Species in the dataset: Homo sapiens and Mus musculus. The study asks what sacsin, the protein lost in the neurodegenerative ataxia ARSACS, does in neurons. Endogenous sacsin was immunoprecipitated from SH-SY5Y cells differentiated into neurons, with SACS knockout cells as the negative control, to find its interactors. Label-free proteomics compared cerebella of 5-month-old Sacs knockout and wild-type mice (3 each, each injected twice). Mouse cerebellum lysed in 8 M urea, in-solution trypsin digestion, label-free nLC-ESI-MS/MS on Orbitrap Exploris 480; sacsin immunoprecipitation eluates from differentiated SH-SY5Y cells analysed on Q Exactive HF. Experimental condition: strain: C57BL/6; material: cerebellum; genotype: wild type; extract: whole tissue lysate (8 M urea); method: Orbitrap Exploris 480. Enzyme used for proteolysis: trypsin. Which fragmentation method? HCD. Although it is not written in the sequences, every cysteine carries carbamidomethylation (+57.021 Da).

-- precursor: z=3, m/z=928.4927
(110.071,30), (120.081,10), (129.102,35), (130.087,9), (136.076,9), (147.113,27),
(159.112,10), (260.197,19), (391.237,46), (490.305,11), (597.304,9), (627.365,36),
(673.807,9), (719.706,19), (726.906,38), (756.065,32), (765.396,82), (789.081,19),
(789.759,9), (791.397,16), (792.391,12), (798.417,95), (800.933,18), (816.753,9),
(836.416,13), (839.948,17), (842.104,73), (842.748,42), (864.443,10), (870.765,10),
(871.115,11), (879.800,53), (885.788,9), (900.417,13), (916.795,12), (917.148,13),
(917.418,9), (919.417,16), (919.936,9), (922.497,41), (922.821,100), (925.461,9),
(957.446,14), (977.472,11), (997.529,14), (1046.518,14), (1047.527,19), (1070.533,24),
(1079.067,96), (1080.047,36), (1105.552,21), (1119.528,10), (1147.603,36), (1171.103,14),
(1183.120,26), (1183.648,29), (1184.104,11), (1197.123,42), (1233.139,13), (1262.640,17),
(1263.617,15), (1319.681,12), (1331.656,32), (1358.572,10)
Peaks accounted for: 110.071 [imm. H], 129.102 [y1-H2O], 130.087 [y1-NH3], 136.076 [imm. Y], 147.113 [y1], 260.197 [y2], 391.237 [y3], 490.305 [y4], 627.365 [y5], 726.906 [y13²⁺], 791.397 [b7], 800.933 [b13²⁺], 839.948 [y15²⁺], 922.497 [parent-H2O³⁺], 922.821 [parent-NH3³⁺], 977.472 [b8], 1070.533 [y10], 1079.067 [b19²⁺], 1147.603 [b20²⁺], 1197.123 [b21²⁺], 1262.640 [b22²⁺], 1331.656 [b11]
Match: YRALASEWKPEIRLPSGSDHVMLK, 0.90
Mods: none | Formula: C125H199N35O35S | Monoisotopic mass: 2782.4589 Da | Precursor mass error: -0.9 ppm | Intensity explained: 45% | Source protein: Neural cell adhesion molecule 1 (Ncam1, P13595) | Order not shown by the fragments: Y1-E7, P10-E11, I12-R13, P15-D19